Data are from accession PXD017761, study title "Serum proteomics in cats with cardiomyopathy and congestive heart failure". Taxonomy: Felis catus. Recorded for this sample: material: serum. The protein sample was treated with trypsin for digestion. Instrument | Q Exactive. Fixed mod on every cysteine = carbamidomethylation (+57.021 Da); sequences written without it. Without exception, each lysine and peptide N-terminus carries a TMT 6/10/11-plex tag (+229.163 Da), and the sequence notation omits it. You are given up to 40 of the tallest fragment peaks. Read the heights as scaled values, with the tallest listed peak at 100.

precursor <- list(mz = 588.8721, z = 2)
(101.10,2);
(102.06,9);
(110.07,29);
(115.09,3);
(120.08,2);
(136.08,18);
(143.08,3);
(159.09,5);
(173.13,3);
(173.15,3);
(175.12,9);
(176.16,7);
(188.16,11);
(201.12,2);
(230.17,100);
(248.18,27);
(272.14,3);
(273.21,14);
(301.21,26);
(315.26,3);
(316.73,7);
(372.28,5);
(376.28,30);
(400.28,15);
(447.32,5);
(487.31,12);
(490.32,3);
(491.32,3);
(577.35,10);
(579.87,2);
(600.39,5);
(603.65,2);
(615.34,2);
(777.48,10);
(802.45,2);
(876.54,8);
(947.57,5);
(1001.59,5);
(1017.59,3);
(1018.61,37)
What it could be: {"AVSLSNK": "secure"}
Mods: only the fixed ones; Chemical formula: C46[13C]8H95N11[15N]2O15; Share of listed intensity explained: 51%; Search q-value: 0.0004; Taxon: Felis catus
Peak labels: 230.17 = whole tag, 273.21 = a1, 301.21 = b1, 372.28 = a2, 376.28 = y1, 400.28 = b2, 487.31 = b3, 490.32 = y2, 577.35 = y3, 579.87 = p-H2O++, 600.39 = b4, 876.54 = y6